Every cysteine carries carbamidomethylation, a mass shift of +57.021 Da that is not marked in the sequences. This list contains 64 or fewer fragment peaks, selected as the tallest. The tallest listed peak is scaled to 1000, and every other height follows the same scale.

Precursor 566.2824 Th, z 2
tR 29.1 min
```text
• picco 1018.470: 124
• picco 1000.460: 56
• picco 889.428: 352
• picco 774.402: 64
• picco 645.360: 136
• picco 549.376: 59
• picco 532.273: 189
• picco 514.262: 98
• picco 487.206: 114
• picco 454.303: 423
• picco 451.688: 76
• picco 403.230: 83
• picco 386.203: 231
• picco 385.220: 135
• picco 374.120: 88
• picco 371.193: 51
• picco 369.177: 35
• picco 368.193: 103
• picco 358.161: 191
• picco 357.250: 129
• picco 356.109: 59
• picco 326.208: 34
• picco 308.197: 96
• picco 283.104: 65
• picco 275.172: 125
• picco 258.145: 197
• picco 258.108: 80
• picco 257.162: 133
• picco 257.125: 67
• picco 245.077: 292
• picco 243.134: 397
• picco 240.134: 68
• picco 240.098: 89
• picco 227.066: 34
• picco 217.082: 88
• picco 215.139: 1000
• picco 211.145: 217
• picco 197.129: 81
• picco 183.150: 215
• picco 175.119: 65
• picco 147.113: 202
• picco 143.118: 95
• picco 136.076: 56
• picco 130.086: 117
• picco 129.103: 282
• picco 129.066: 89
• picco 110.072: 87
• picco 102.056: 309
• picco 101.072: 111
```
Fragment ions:
y1 +K 147.113
y2 +Q 275.172
y3 +Q 403.230
y4 +E 532.273
y5 +L 645.360
y6 +E 774.402
y7 +D 889.428
y8 +E 1018.470
b2 +LE 243.134
b3 +D 358.161
b4 +E 487.206
y1-H2O 129.103
y1-NH3 130.086
y2-H2O 257.162
y2-NH3 258.145
y3-H2O 385.220
y3-NH3 386.203
y4-H2O 514.262
y8-H2O 1000.460
a2 215.139
int. ED-CO 217.082
int. ED-H2O 227.066
int. EQ-H2O 240.098
int. ED 245.077
int. QQ 257.125
int. EQ 258.108
int. EDE-H2O 356.109
int. LEQ 371.193
int. EDE 374.120
imm. Q 101.072
imm. E 102.056
Putative peptide: LEDELEQQK
ID confidence: confident, 99%
Competing matches: none
Formula: C47H78N12O20
Theoretical neutral mass: 1130.5455 Da
Error: +4.2 ppm
Cleavages seen: 8 of 8
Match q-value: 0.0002
Residues the ladder does not order: none

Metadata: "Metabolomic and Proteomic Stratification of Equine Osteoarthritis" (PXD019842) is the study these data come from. Organism of origin: Equus caballus. Sample details: material: synovial fluid; extract: ProteoMiner depleted. Cleavage enzyme: trypsin. The spectra were recorded on Q Exactive.